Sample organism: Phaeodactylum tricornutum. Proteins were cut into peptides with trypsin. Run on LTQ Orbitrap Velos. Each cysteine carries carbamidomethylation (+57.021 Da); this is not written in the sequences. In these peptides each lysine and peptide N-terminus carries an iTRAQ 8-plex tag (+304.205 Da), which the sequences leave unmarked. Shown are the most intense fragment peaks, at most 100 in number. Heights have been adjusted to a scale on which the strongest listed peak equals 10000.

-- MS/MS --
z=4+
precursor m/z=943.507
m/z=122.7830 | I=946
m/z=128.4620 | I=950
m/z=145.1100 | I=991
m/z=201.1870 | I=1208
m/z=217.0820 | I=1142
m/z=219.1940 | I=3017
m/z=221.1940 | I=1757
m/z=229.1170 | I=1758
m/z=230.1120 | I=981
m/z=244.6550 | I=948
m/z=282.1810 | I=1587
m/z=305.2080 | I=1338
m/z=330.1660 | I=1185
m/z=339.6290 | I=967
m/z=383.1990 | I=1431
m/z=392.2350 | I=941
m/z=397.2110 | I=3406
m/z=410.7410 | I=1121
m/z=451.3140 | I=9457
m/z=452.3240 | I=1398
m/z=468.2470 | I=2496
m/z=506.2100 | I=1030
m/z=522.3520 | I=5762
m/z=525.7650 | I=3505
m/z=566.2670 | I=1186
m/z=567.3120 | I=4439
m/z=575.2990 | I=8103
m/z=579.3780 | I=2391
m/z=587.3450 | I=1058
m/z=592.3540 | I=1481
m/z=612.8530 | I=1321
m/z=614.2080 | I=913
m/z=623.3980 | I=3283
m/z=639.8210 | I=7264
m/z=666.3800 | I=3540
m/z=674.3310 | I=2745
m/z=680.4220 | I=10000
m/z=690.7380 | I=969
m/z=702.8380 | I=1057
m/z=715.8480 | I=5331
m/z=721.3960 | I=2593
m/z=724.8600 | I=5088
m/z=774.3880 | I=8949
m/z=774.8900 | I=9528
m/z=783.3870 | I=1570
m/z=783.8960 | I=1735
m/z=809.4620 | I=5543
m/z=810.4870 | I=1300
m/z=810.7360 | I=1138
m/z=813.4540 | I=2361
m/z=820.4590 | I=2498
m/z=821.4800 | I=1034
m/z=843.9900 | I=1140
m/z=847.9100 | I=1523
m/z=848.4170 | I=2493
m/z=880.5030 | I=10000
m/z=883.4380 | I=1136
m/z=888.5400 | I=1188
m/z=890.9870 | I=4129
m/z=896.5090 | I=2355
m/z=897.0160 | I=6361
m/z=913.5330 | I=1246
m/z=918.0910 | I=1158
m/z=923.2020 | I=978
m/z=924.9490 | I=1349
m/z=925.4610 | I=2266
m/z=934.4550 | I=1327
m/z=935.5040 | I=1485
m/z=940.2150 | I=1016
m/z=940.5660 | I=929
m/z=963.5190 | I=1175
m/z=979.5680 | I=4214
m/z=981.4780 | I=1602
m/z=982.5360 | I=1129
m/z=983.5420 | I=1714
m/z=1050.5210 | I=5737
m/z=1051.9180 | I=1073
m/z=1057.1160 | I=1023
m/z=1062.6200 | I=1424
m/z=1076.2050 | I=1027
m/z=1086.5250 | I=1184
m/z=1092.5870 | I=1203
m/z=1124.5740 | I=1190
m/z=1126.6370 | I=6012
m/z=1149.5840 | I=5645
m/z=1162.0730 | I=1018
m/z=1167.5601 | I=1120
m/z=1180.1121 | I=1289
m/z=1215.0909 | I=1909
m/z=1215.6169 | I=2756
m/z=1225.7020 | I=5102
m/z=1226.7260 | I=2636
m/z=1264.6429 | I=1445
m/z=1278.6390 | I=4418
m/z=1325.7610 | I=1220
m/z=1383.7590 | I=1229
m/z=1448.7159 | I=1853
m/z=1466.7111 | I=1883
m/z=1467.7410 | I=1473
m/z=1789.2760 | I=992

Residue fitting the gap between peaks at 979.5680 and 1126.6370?
The gap equals 147.0690 and corresponds to phenylalanine (F), which has a residue mass of 147.0684.

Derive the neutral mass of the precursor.
3769.999 Da, i.e. (m/z − 1.00728) × 4.

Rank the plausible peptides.
STVEVDDVESTVEATLPALDAVVFVAEGTAK
Chance of being right: 99%

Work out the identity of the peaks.
230.1120 (internal GTA); 282.1810 (internal LPA); 330.1660 (internal TVE); 451.3140 (y1); 522.3520 (y2); 567.3120 (internal PALDAV); 592.3540 (b3); 623.3980 (y3); 680.4220 (y4); 721.3960 (b4); 809.4620 (y5); 820.4590 (b5); 880.5030 (y6); 896.5090 (y15++); 935.5040 (b6); 979.5680 (y7); 1050.5210 (b7); 1126.6370 (y8); 1149.5840 (b8); 1225.7020 (y9); 1278.6390 (b9); 1448.7159 (b11-H2O); 1466.7111 (b11); 1467.7410 (y26-NH3++)

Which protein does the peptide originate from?
Uncharacterized protein (PHATRDRAFT_47648, B7G4E3), residues 588 to 618.